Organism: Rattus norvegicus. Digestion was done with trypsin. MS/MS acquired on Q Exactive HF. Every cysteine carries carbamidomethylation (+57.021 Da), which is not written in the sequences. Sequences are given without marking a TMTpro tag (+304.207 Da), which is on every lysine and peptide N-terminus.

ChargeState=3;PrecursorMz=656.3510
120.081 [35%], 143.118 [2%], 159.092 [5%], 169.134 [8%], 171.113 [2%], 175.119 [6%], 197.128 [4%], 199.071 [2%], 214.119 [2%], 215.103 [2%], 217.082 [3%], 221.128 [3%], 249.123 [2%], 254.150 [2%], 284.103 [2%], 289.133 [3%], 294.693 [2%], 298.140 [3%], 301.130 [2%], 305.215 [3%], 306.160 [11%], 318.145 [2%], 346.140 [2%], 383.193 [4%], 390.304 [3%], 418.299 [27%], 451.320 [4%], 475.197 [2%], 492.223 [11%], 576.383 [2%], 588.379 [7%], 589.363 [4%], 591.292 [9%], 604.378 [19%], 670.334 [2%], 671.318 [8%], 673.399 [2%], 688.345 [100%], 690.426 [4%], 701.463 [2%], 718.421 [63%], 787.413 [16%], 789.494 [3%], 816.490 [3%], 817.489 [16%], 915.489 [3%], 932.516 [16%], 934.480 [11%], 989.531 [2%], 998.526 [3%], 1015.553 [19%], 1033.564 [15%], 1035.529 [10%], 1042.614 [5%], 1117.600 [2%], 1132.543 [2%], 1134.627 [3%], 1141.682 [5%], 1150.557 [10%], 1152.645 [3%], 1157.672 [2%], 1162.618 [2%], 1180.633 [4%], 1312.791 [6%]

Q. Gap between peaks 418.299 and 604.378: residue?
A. The distance between the peaks is 186.079, which fits the residue mass of tryptophan (W), 186.079.

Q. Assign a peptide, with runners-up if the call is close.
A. LWNVDTFVPVGEMR [very high]

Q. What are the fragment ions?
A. y6 = 688.35, b3 = 718.42, immonium F = 120.08, b1 = 418.30, b2 = 604.38, b6-H2O = 1015.55, b4 = 817.49, b5 = 932.52, y7 = 787.41, b6 = 1033.56, y8 = 934.48, y4 = 492.22, y2 = 306.16, y10 = 1150.56, y9 = 1035.53, y5 = 591.29, internal-VP-CO = 169.13, y6-NH3 = 671.32, y1 = 175.12, immonium W = 159.09, internal-PVGE = 383.19, internal-VP = 197.13, a3 = 690.43, b7 = 1180.63, a1 = 390.30, internal-TF-CO = 221.13, y2-NH3 = 289.13, internal-DT = 217.08, a7 = 1152.65, whole tag = 305.22, a4 = 789.49, b5-NH3 = 915.49, y6-H2O = 670.33, b7-H2O = 1162.62, y10-H2O = 1132.54, internal-WN = 301.13, a2 = 576.38, y4-NH3 = 475.20, internal-VD = 215.10, internal-TF = 249.12, internal-DT-H2O = 199.07, internal-NV = 214.12, internal-PVG = 254.15

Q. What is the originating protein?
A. Kinesin-like protein KIF21A (Kif21a, D3ZCG2), residues 1608 to 1621.

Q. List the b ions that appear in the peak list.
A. b1, b2, b3, b4, b5, b6 and b7.

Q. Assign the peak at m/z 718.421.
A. mz=718.421; ion=b3; description=the first 3 residues (LWN), charge 1+